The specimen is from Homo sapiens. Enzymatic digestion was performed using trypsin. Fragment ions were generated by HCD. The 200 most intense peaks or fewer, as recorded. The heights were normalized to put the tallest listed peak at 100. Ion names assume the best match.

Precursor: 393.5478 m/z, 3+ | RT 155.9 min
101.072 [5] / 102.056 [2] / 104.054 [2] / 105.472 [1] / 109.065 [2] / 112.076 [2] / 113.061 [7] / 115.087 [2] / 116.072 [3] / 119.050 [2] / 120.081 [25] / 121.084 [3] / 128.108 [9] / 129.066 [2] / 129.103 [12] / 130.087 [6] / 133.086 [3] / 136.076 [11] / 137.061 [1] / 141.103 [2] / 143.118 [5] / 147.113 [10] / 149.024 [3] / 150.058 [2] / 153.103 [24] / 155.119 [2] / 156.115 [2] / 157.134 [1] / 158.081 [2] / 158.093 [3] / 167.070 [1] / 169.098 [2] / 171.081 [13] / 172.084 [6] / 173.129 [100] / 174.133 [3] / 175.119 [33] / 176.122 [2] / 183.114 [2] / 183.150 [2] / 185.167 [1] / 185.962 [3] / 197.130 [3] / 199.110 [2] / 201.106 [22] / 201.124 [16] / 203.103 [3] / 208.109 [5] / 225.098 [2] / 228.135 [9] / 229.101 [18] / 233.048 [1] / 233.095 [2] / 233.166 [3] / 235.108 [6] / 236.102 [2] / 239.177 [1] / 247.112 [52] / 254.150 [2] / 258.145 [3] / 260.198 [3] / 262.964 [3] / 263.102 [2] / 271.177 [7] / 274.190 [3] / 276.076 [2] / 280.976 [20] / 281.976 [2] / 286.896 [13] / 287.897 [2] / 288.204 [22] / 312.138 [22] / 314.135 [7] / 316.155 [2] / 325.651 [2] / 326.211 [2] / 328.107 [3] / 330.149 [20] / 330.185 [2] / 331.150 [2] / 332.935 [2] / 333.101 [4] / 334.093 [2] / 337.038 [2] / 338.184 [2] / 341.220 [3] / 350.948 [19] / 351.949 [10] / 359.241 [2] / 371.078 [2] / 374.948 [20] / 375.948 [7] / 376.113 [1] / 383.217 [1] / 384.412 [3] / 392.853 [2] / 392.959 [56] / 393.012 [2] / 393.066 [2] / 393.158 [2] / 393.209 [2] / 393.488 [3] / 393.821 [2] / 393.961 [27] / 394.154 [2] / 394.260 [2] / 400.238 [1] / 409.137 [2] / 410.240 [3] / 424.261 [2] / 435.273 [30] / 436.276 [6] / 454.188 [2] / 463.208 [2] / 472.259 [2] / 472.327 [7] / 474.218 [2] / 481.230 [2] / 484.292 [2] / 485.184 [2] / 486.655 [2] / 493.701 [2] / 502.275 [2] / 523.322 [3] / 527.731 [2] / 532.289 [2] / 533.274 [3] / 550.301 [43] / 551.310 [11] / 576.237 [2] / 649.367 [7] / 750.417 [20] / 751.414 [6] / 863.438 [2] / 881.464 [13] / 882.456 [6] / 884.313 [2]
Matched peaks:
175.119 → y1 +R
288.204 → y2 +I
435.273 → y3 +F
550.301 → y4 +D
649.367 → y5 +V
750.417 → y6 +T
881.464 → y7 +M
201.124 → b2 +SI
158.093 → y1-NH3
271.177 → y2-NH3
532.289 → y4-H2O
533.274 → y4-NH3
183.114 → b2-H2O
173.129 → a2
201.106 → int PM-CO
229.101 → int PM
233.095 → int MT
235.108 → int DF-CO
263.102 → int DF
312.138 → int PMT-H2O
330.149 → int PMT
104.054 → immonium M
120.081 → immonium F
121.084 → immonium F isotope
174.133 → a2 isotope
176.122 → y1 isotope
331.150 → int PMT isotope
436.276 → y3 isotope
551.310 → y4 isotope
751.414 → y6 isotope
Sequence: SIPMTVDFIR (secure)
PTMs: none
Calculated monoisotopic mass: 1177.6165 Da
Mass error: +4.3 ppm
Intensity explained: 46%
Cleavages seen: 8 of 9
Protein: Hypoxanthine-guanine phosphoribosyltransferase (HPRT1, P00492)
Location: 92-101